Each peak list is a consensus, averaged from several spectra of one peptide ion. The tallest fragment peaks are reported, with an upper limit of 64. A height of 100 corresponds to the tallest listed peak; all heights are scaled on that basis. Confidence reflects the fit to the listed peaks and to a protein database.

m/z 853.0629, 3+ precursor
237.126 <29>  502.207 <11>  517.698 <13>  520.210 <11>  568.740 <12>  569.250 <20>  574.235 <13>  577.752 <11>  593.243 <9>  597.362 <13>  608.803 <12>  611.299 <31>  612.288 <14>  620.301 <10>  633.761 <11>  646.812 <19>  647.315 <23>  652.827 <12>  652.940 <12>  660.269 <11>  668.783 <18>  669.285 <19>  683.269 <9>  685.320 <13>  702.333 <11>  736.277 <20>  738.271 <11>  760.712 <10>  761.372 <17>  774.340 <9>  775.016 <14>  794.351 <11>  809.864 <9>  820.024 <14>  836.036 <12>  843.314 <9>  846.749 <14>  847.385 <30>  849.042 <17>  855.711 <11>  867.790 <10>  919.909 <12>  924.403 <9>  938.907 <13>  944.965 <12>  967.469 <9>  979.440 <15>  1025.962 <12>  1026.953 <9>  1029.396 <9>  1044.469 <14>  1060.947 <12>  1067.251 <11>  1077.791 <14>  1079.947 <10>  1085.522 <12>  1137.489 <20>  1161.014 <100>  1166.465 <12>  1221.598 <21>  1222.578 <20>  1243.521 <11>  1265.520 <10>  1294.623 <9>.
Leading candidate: VHPDDN(deam)GTTQAQAPSIYHWFGSK (more likely than not)
Annotated peaks:
237.126 → b2
569.250 → b11 2+
611.299 → y10 2+
646.812 → y11 2+
647.315 → y11 2+ iso1
660.269 → b13-NH3 2+
668.783 → b13 2+
669.285 → b13 2+ iso1
702.333 → y12-NH3 2+
736.277 → b7
761.372 → y6
774.340 → y21 3+
820.024 → y22 3+
847.385 → precursor-NH3 3+
924.403 → y7
967.469 → b18 2+
1137.489 → b11
1161.014 → y21 2+
1221.598 → y10
1265.520 → b12

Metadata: The sample comes from Zea mays. The peptide ions were fragmented by CID.